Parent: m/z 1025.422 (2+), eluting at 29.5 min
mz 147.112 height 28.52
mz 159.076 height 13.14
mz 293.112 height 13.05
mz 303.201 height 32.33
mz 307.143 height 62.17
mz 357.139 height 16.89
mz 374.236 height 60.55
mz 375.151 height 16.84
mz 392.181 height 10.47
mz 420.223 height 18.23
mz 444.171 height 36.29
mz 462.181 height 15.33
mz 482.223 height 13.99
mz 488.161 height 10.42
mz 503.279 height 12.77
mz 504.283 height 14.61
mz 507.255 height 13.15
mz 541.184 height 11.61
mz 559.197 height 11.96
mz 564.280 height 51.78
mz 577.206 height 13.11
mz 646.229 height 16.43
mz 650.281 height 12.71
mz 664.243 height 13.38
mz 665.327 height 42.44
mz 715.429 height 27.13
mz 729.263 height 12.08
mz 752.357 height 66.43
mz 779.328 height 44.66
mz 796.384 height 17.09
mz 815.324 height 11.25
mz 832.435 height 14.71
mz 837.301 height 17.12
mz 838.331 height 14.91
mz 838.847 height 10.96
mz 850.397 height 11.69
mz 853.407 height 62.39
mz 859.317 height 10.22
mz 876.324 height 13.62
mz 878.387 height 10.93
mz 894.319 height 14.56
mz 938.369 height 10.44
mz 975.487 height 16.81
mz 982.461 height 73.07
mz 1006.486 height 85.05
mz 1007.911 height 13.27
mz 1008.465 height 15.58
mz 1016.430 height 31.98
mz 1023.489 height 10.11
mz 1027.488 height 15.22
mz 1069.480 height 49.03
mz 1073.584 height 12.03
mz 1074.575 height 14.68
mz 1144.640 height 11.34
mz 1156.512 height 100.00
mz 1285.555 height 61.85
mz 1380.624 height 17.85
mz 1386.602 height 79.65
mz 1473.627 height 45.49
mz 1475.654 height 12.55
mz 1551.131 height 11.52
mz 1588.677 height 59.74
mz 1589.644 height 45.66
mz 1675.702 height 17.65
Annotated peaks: 147.112 (y1); 307.143 (y2); 420.223 (y3); 507.255 (y4); 564.280 (y5); 665.327 (y6); 752.357 (y7); 853.407 (y8); 982.461 (y9); 1069.480 (y10); 1156.512 (y11); 1285.555 (y12); 1386.602 (y13); 1473.627 (y14); 1588.677 (y15); 1675.702 (y16); 159.076 (b2); 375.151 (b4); 462.181 (b5); 577.206 (b6); 664.243 (b7); 894.319 (b9); 357.139 (b4-H2O); 444.171 (b5-H2O); 559.197 (b6-H2O); 646.229 (b7-H2O); 876.324 (b9-H2O); 1016.430 (p-H2O^2)
Candidates, best first:
1) TGTDSN(deam)STESSETSTGSLC(cam)K, 0.99
Modified residues: deamidation on N6 and carbamidomethylation on C19; Elemental formula: C77H128N22O41S; Monoisotopic mass: 2048.8328 Da; Intensity explained: 60%; Backbone bonds with an ion: 17 of 19; Taxon: Homo sapiens; Observed mass: 2048.829 Da; Residues the ladder does not order: T1-G2, T3-D4

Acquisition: Origin (species): Homo sapiens. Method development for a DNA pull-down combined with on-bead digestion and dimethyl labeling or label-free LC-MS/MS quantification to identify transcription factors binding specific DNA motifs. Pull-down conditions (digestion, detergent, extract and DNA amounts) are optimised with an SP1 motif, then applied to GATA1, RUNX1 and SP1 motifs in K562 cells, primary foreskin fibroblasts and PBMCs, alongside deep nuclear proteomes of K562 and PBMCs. Experimental condition: strain: K562; treatment: none (nuclear proteome); extract: nuclear extract, FASP digest; method: label-free, SAX fractionation; fraction: SAX pH 8. Enzyme used for proteolysis: trypsin. The spectra were recorded with HCD fragmentation.